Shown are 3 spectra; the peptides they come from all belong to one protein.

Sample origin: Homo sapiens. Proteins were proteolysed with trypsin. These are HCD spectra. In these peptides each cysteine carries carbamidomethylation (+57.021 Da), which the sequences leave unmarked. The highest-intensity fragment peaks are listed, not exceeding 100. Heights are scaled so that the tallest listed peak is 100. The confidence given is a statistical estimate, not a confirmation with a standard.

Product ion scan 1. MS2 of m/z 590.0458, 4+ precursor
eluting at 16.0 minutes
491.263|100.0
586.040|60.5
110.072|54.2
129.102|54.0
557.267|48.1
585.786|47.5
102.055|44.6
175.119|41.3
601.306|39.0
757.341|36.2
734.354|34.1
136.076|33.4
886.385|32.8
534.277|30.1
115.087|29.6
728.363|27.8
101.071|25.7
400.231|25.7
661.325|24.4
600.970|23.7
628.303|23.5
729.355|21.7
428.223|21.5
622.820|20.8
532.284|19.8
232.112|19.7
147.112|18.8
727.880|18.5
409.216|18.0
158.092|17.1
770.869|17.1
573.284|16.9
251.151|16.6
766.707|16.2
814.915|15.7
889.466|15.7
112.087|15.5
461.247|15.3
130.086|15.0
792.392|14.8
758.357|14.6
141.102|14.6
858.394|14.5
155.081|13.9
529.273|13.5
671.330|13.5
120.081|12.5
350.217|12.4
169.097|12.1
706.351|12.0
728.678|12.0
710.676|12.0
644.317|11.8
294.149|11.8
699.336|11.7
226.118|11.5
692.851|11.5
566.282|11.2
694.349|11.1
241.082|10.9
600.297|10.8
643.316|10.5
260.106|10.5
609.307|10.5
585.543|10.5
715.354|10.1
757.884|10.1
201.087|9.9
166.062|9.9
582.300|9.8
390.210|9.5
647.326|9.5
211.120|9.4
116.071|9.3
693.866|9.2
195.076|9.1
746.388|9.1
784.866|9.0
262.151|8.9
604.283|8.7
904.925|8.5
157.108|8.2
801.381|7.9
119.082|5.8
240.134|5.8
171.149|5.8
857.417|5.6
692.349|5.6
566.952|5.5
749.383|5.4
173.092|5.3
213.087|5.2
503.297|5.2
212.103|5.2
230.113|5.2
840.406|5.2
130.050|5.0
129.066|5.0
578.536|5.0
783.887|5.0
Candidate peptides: {"RAAEEAEEARVQAEREAAQSR": "very strong, 99%"}
Fragment matches: 101.07 [immonium Q], 102.06 [immonium E], 112.09 [immonium R-NH3], 157.11 [y1-H2O], 158.09 [y1-NH3], 173.09 [internal-AE-CO], 175.12 [y1], 201.09 [internal-AE], 211.12 [b2-NH3], 262.15 [y2], 390.21 [y3], 400.23 [a4], 409.22 [y7++], 428.22 [b4], 461.25 [y4], 491.26 [y13+++], 529.27 [a5], 532.28 [y5], 534.28 [y14+++], 557.27 [b5], 566.28 [b15+++], 573.28 [y10++], 585.54 [precursor-H2O++++], 585.79 [precursor-NH3++++], 586.04 [precursor-NH3++++ isotope], 600.97 [y16+++], 601.31 [y16+++ isotope], 622.82 [y11++], 628.30 [b6], 643.32 [y6-H2O], 661.33 [y6], 692.35 [y12-NH3++], 699.34 [b19+++], 706.35 [b13++], 710.68 [y19+++], 727.88 [y13-NH3++], 729.36 [a7], 734.35 [y20+++], 757.34 [b7], 770.87 [b14++], 792.39 [y14-NH3++], 840.41 [b15-NH3++], 858.39 [a8], 886.39 [b8], 904.93 [b16-NH3++]

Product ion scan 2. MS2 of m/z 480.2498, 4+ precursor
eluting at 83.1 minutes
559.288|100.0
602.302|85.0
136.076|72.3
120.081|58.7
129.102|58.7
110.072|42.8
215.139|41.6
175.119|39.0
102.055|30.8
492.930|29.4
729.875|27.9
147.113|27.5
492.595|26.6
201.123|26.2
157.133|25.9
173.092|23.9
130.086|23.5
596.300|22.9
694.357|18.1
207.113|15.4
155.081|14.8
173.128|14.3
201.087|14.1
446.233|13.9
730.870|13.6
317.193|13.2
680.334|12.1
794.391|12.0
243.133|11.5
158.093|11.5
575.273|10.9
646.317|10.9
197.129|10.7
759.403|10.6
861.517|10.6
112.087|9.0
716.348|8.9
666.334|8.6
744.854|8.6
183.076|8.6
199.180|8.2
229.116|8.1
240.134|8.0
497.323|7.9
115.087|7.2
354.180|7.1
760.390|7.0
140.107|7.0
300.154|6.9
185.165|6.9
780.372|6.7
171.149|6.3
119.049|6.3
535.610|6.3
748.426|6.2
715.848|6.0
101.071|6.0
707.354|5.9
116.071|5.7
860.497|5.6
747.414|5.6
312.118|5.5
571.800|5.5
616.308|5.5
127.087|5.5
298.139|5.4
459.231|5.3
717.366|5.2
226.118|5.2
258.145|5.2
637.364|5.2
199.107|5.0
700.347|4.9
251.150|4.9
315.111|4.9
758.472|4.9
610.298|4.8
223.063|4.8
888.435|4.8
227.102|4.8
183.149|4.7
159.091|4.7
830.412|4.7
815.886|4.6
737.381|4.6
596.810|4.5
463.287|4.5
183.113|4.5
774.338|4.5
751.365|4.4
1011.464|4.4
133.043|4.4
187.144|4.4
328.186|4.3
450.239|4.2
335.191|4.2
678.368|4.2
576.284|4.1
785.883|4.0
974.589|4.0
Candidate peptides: {"LEAEAGRFRELAEEAAR": "very strong, 99%"}
Fragment matches: 102.06 [immonium E], 112.09 [immonium R-NH3], 120.08 [immonium F], 158.09 [y1-NH3], 175.12 [y1], 215.14 [a2], 243.13 [b2], 317.19 [y3], 446.23 [y4], 492.60 [y13+++], 492.93 [y13+++ isotope], 535.61 [y14+++], 559.29 [y15+++], 575.27 [y5], 602.30 [y16+++], 646.32 [y6], 694.36 [y12-NH3++], 729.88 [y13-NH3++], 759.40 [y7], 794.39 [y14-NH3++], 888.44 [y8]

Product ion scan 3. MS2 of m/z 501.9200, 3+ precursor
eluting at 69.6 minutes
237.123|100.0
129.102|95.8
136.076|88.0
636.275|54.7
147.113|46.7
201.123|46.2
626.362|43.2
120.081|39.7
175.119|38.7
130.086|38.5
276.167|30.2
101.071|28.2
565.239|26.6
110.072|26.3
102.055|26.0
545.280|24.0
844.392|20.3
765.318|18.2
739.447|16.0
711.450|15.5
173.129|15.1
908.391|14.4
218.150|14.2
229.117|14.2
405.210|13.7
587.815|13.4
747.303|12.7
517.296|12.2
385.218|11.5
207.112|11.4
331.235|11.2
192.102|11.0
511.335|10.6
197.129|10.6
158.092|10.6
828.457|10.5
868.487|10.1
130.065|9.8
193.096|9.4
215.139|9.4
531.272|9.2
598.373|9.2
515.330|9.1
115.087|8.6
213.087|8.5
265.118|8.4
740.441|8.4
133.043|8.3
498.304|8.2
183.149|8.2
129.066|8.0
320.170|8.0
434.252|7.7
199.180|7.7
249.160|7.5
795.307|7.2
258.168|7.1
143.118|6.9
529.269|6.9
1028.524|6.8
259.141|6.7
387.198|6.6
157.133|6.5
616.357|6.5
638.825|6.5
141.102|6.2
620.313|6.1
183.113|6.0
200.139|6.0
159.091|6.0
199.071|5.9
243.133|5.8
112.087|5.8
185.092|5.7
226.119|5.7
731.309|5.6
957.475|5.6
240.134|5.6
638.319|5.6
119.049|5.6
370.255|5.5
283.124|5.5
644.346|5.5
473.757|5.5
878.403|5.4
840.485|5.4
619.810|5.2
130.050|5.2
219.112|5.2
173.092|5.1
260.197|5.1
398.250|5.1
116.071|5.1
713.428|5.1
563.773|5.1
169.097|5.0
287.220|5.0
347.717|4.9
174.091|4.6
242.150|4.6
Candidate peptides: {"DIRLQLEACETR": "strong, 90%"}
Fragment matches: 101.07 [immonium Q], 102.06 [immonium E], 112.09 [immonium R-NH3], 133.04 [immonium C(cam)], 158.09 [y1-NH3], 175.12 [y1], 201.12 [a2], 229.12 [b2], 259.14 [y2-NH3], 276.17 [y2], 283.12 [y4++], 385.22 [b3], 387.20 [y3-H2O], 398.25 [internal-RLQ], 405.21 [y3], 498.30 [b4], 511.34 [internal-IRLQ], 565.24 [y4], 626.36 [b5], 636.28 [y5], 711.45 [a6], 739.45 [b6], 747.30 [y6-H2O], 765.32 [y6], 868.49 [b7], 878.40 [y7]

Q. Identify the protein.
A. Plectin (PLEC, Q15149).